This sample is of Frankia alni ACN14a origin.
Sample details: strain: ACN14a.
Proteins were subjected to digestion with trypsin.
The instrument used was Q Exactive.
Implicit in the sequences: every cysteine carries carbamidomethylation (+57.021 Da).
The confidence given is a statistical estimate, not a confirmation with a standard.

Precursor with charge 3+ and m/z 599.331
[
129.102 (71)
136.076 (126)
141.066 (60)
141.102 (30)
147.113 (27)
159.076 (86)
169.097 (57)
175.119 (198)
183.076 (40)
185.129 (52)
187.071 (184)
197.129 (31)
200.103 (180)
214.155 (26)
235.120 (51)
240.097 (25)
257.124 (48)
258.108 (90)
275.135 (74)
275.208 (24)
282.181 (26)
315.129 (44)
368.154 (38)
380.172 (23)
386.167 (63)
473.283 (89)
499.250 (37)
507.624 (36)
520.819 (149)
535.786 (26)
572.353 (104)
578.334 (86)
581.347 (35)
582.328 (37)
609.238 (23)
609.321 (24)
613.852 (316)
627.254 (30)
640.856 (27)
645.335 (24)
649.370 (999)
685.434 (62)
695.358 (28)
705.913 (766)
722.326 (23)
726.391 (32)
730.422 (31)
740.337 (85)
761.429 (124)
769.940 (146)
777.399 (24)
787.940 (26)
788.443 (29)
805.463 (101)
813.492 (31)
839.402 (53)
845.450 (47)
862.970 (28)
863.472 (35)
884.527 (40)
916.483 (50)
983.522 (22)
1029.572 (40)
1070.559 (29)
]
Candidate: ADAQLAADRAQIVAQVR
Estimated probability: 0.99
Mods: none
Chemical formula: C75H130N26O25
Bonds covered: 14 of 16
Protein match: ATP synthase subunit b (atpF, Q0RDB0)
Location: 127-143
Organism: Frankia alni
Precursor neutral mass: 1794.971 Da
Order not shown by the fragments: A14-V16
Matched peaks:
159.076  a2
175.119  y1
185.129  LA internal
187.071  b2
200.103  AQ internal
240.097  b3-18
258.108  b3
315.129  DAQ internal
368.154  b4-18
386.167  b4
473.283  y4
499.250  b5
520.819  y9^2+
572.353  y5
578.334  y10^2+
613.852  y11^2+
640.856  y12-17^2+
649.370  y12^2+
685.434  y6
705.913  y13^2+
761.429  y14-17^2+
769.940  y14^2+
805.463  y15^2+
813.492  y7
862.970  y16^2+
863.472  y16^2+ isotope
884.527  y8